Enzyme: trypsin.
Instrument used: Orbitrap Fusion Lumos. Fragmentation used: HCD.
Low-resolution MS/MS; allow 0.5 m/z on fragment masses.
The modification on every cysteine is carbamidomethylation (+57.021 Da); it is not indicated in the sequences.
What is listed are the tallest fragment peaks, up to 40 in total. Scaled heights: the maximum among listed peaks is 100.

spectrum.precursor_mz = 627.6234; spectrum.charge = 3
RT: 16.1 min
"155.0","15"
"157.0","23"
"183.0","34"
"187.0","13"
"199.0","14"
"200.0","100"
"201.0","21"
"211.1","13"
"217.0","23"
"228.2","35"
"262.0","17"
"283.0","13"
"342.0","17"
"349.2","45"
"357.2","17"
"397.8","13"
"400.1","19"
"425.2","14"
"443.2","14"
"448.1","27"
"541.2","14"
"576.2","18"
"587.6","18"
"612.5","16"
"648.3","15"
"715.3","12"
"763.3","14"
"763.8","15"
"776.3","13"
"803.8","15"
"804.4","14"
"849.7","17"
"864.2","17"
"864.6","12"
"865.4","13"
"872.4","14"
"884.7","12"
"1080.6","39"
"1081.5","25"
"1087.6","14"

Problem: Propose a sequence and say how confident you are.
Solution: NLEDDTLSECKQVSDK (99%)

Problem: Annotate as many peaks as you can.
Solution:
| m/z | ion |
|---|---|
| 262.0 | y2 |
| 349.2 | y3 |
| 448.1 | y4 |
| 576.2 | y5 |
| 864.2 | y7 |
| 1080.6 | y9 |
| 541.2 | y9++ |
| 648.3 | y11++ |
| 763.3 | y13++ |
| 228.2 | b2 |
| 357.2 | b3 |
| 211.1 | b2-NH3 |
| 200.0 | a2 |
| 1081.5 | y9 iso1 |